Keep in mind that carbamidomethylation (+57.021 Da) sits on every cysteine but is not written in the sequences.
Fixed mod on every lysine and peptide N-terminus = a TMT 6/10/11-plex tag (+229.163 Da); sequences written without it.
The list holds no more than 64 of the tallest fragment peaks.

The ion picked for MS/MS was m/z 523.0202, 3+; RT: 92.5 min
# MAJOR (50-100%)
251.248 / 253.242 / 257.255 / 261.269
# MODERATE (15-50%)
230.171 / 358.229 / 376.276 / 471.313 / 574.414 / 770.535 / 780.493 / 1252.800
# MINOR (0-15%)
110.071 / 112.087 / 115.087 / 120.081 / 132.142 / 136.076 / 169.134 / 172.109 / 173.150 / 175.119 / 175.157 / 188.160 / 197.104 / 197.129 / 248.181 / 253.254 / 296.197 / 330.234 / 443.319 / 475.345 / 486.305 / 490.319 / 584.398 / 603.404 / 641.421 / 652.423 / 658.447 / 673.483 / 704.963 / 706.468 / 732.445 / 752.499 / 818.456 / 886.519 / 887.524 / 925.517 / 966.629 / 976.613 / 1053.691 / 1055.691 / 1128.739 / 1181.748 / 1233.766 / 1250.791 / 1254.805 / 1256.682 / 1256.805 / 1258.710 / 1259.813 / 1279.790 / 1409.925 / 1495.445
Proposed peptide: QIIGRPVVVK
Chance of being right: 0.99
Molecular formula: C67[13C]8H133N17[15N]2O16
Precursor error: +0.1 ppm
Protein match: U6 snRNA-associated Sm-like protein LSm6 (MGAL_10B008261, A0A8B6ECC5)
Position in protein: 13-22
Taxon: Mytilus galloprovincialis
Neutral mass: 1566.039 Da
Residues the ladder does not order: none
Interpreted peaks: 112.087 [R-NH3 immonium], 230.171 [cleaved tag], 296.197 [internal-PVV], 330.234 [a1], 358.229 [b1], 376.276 [y1], 443.319 [a2], 471.313 [b2], 475.345 [y2], 574.414 [y3], 584.398 [b3], 641.421 [b4], 673.483 [y4], 770.535 [y5], 780.493 [b5-NH3], 966.629 [y7-NH3], 976.613 [b7-NH3]

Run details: The sample comes from Mytilus galloprovincialis. Sample conditions: run type: fraction series; material: gills; mixed conditions: control, solvent control (acetone) and TDCPP 10 µg/L at 7 and 28 days; extract: high pH reversed-phase peptide fraction; fraction: fraction 8. Proteins were subjected to digestion with trypsin. Instrument used: LTQ Orbitrap Elite.